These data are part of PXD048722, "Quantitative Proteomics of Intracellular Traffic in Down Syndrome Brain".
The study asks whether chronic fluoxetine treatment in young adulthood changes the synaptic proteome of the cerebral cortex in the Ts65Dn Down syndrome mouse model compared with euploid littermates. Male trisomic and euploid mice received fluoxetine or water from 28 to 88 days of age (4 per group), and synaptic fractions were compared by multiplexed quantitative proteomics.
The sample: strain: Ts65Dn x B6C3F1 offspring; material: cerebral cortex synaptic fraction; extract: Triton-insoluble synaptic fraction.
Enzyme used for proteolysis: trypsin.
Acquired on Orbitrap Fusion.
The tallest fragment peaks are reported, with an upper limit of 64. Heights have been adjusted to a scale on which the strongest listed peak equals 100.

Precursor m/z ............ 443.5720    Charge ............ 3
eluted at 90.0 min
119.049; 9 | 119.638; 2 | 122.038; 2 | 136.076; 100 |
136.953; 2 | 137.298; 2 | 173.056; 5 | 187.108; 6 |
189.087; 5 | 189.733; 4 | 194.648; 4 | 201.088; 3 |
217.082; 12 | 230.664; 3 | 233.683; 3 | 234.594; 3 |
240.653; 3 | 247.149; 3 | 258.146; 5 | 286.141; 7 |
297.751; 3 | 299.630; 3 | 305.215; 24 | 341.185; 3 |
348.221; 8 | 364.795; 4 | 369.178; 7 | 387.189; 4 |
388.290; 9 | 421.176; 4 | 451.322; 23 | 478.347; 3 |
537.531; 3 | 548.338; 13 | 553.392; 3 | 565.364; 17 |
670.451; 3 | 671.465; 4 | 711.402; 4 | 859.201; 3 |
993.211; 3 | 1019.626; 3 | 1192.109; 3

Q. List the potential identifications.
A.
- DGLTDVYNK[TMTpro] (prob. 0.99)

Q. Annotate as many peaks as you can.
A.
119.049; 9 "none" | 119.638; 2 "none" | 122.038; 2 "none" | 136.076; 100 "immonium Y" |
136.953; 2 "none" | 137.298; 2 "none" | 173.056; 5 "b(2)" | 187.108; 6 "none" |
189.087; 5 "int TD-CO" | 189.733; 4 "none" | 194.648; 4 "none" | 201.088; 3 "none" |
217.082; 12 "int TD" | 230.664; 3 "none" | 233.683; 3 "none" | 234.594; 3 "none" |
240.653; 3 "none" | 247.149; 3 "none" | 258.146; 5 "a(3)" | 286.141; 7 "b(3)" |
297.751; 3 "none" | 299.630; 3 "none" | 305.215; 24 "cleaved tag" | 341.185; 3 "none" |
348.221; 8 "none" | 364.795; 4 "none" | 369.178; 7 "b(4)-H2O" | 387.189; 4 "b(4)" |
388.290; 9 "none" | 421.176; 4 "none" | 451.322; 23 "y(1)" | 478.347; 3 "none" |
537.531; 3 "none" | 548.338; 13 "y(2)-NH3" | 553.392; 3 "none" | 565.364; 17 "y(2)" |
670.451; 3 "none" | 671.465; 4 "none" | 711.402; 4 "y(3)-NH3" | 859.201; 3 "none" |
993.211; 3 "none" | 1019.626; 3 "none" | 1192.109; 3 "none"

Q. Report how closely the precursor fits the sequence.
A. The theoretical m/z is 443.5721, which gives an error of -0.2 ppm.

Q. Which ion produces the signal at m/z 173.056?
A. The ion observed at m/z 173.056 is b(2). It represents the first 2 residues (DG), charge 1+.